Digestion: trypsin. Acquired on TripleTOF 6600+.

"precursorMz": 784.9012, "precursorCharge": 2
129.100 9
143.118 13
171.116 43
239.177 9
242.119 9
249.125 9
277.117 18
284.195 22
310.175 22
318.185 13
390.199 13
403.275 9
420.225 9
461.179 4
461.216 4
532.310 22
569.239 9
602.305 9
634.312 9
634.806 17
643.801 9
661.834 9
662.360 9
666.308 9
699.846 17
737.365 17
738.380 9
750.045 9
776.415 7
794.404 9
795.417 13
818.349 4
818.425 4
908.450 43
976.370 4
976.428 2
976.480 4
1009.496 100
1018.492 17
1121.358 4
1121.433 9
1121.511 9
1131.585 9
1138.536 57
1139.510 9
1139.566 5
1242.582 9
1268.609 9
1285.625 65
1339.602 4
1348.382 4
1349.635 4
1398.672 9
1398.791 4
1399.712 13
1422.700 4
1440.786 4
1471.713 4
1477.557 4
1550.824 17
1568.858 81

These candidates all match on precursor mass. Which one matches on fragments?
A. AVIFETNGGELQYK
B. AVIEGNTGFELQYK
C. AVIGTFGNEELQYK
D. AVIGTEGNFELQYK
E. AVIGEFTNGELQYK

Result: A, AVIFETNGGELQYK.

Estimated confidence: 0.99
Ions assigned:
mz,ion
310.175,y2
794.404,y7
908.450,y8
1009.496,y9
1138.536,y10
1285.625,y11
1398.672,y12
699.846,y12++
171.116,b2
284.195,b3
1018.492,b10
1131.585,b11
1422.700,b13
420.225,y3-H2O
662.360,y5-H2O
1121.511,y10-NH3
634.312,y11-H2O++
1242.582,b12-NH3
143.118,a2
249.125,FE-CO internal
277.117,FE internal